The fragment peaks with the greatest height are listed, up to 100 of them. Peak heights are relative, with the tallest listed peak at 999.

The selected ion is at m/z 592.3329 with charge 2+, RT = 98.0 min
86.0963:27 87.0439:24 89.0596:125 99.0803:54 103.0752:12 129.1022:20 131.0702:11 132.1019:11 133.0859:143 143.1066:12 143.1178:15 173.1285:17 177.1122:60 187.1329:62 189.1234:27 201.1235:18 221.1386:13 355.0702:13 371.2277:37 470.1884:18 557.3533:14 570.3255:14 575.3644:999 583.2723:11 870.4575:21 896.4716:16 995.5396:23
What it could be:
  SLLPDEQIVGI [0.90]
Mods: none
Molecular formula: C53H90N12O18
Calculated monoisotopic mass: 1182.6496 Da
Mass error: +1.4 ppm
Cleavages seen: 5 of 10
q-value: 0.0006
Protein match: Synaptotagmin-12 (SYT12, Q8IV01)
Position in protein: 195-205
Species: Homo sapiens
Order taken from the database: S1-L2, P4-I8
Peak labels: 86.0963: imm. L/I; 132.1019: y1; 173.1285: a2; 189.1234: y2; 201.1235: b2; 870.4575: y8; 896.4716: b8; 995.5396: b9

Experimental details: Species sampled: Homo sapiens. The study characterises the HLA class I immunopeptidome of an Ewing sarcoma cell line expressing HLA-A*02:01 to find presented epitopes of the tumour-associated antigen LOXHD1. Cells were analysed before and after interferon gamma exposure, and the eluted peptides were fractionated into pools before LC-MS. Sample conditions: run type: fraction series; strain: SK-N-MC expressing HLA-A*02:01; material: cells; health: Ewing sarcoma; treatment: interferon gamma; dose: 100 IU/mL; time: 24 h; extract: HLA class I peptides (bb7.2 immunoprecipitation); fraction: 8. The peptides were measured without protease digestion. Which instrument and fragmentation? Orbitrap Fusion and HCD.